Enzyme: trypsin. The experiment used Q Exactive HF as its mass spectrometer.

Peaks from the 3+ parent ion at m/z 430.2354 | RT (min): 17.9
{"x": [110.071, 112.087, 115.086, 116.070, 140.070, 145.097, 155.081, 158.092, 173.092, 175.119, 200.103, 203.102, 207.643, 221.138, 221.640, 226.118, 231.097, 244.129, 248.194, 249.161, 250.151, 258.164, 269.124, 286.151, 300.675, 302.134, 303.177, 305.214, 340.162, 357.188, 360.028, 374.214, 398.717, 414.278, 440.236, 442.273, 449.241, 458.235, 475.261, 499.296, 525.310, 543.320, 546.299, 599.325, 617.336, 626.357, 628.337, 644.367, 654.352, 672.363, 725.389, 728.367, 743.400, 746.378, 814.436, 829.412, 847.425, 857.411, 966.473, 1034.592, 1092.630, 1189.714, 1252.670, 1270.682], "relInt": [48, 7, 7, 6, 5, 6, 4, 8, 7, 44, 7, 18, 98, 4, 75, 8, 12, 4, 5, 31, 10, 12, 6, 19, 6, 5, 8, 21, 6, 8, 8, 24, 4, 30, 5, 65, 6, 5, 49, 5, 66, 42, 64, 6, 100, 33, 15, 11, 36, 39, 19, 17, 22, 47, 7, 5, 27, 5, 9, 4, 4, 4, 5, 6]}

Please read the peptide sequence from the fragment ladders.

Converting the precursor at m/z 430.2354 (3+) to neutral mass gives 1287.684 Da.

y series, read from the C-terminus, beginning at water plus a proton (19.018):
y1 175.119: +156.101 = R
y2 303.177: +128.058 = Q
y3 374.214: +71.037 = A
y4 475.261: +101.047 = T
y5 546.299: +71.038 = A
y6 617.336: +71.037 = A
y7 746.378: +129.042 = E
y8 847.425: +101.047 = T
Between the last y ion and the whole peptide (MH+): 441.27 = H with the terminal +304.21

Take a proton (1.007) as the start and read the b series from the N-terminus:
b1 442.273: +441.266 = H with the terminal +304.21
b2 543.320: +101.047 = T
b3 672.363: +129.043 = E
b4 743.400: +71.037 = A
b5 814.436: +71.036 = A

The matching sequence is [TMTpro]-HTEAATAQR, which has a calculated mass of 1287.686 Da.

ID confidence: 99%
Peak assignments: {"immonium H": 110.071, "immonium R-NH3": 112.087, "internal AT-CO": 145.097, "internal AT-H2O": 155.081, "y1-NH3": 158.092, "internal AT": 173.092, "y1": 175.119, "internal AQ": 200.103, "internal TE-CO": 203.102, "b1++": 221.640, "internal AAT-H2O": 226.118, "internal TE": 231.097, "internal AAT": 244.129, "y2-NH3": 286.151, "internal TEA": 302.134, "y2": 303.177, "intact tag": 305.214, "y3-NH3": 357.188, "y3": 374.214, "b5-H2O++": 398.717, "a1": 414.278, "b1": 442.273, "b6-H2O++": 449.241, "y4-NH3": 458.235, "y4": 475.261, "b2-H2O": 525.310, "b2": 543.320, "y5": 546.299, "y6-H2O": 599.325, "y6": 617.336, "a3": 644.367, "b3-H2O": 654.352, "b3": 672.363, "b4-H2O": 725.389, "y7-H2O": 728.367, "b4": 743.400, "y7": 746.378, "b5": 814.436, "y8-H2O": 829.412, "y8": 847.425}